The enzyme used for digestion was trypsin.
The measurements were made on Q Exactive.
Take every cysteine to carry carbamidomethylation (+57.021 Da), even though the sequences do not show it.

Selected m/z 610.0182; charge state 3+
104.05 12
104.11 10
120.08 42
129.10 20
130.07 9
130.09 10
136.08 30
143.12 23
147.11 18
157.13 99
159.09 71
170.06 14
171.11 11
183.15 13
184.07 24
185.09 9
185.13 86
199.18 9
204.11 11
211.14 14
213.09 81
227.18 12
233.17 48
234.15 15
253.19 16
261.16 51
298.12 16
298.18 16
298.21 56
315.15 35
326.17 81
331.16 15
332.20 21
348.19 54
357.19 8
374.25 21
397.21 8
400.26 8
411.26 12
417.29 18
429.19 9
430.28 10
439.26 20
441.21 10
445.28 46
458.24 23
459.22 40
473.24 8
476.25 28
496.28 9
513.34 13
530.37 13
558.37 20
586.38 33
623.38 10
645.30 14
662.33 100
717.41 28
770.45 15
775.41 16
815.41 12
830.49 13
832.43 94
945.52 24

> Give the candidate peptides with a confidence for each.
ALLFLPDIIGIWQNSK (0.99)

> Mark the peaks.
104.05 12 ?
104.11 10 ?
120.08 42 imm. F
129.10 20 y1-H2O
130.07 9 ?
130.09 10 y1-NH3
136.08 30 ?
143.12 23 int IG-CO
147.11 18 y1
157.13 99 a2
159.09 71 imm. W
170.06 14 ?
171.11 11 int IG
183.15 13 int LP-CO
184.07 24 ?
185.09 9 int PD-CO
185.13 86 b2
199.18 9 int LL-CO
204.11 11 ?
211.14 14 int LP
213.09 81 int PD
227.18 12 int LL
233.17 48 int LF-CO
234.15 15 y2
253.19 16 ?
261.16 51 int LF
298.12 16 ?
298.18 16 ?
298.21 56 b3
315.15 35 int WQ
326.17 81 int LPD
331.16 15 y3-NH3
332.20 21 ?
348.19 54 y3
357.19 8 int GIW
374.25 21 ?
397.21 8 ?
400.26 8 ?
411.26 12 ?
417.29 18 a4
429.19 9 int WQN
430.28 10 ?
439.26 20 int LPDI
441.21 10 ?
445.28 46 b4
458.24 23 y4-H2O
459.22 40 y4-NH3
473.24 8 int FLPD
476.25 28 y4
496.28 9 int PDIIG
513.34 13 ?
530.37 13 a5
558.37 20 b5
586.38 33 ?
623.38 10 ?
645.30 14 y5-NH3
662.33 100 y5
717.41 28 ?
770.45 15 b7
775.41 16 y6
815.41 12 y7-NH3
830.49 13 ?
832.43 94 y7
945.52 24 y8

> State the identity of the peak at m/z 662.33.
The signal at m/z 662.33 corresponds to y5, namely the last 5 residues (WQNSK), charge 1+.

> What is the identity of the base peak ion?
Assignment for m/z 662.33: y5, i.e. the last 5 residues (WQNSK), charge 1+.